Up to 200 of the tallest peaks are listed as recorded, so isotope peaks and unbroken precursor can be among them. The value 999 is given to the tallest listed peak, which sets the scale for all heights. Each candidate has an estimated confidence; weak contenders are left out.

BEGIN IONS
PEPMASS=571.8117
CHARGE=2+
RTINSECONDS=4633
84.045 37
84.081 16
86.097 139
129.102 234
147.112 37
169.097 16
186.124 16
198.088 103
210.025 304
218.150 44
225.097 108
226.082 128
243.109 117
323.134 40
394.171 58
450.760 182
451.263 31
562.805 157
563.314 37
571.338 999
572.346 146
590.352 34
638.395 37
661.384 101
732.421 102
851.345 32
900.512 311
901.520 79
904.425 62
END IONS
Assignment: QNPAAAATSLAK
Chance of being right: 0.99
Calculated mass: 1141.6091 Da
Bond coverage: 6 of 11
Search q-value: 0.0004
Protein match: DUF4197 domain-containing protein (PP_1518, Q88MQ2)
Protein positions: 211-222
Taxon: Pseudomonas putida
Residues whose order the peaks leave open: Q1-N2, P3-A4, A7-L10
Assignments:
900.512	y(10)
129.102	y(1)-H2O
450.760	y(10)++
562.805	prec-H2O++
86.097	imm(L/I)
226.082	b(2)-NH3
243.109	b(2)
225.097	b(2)-H2O
732.421	y(8)
661.384	y(7)
901.520	y(10) isotope
394.171	b(4)-NH3
218.150	y(2)
323.134	b(3)-NH3
147.112	y(1)
84.045	imm(Q-NH3)
590.352	y(6)
451.263	y(10)++ isotope
169.097	int(PA)
84.081	imm(K-NH3)

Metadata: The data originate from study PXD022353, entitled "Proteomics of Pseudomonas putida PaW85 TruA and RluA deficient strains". Biological source: Pseudomonas putida KT2440. Recorded for this sample: strain: PaW85 (KT2440 isogenic); material: whole cells; genotype: truA deletion; medium: M9 glucose + casamino acids; time: mid-log phase. Proteins were proteolysed with trypsin. The data come from LTQ Orbitrap XL.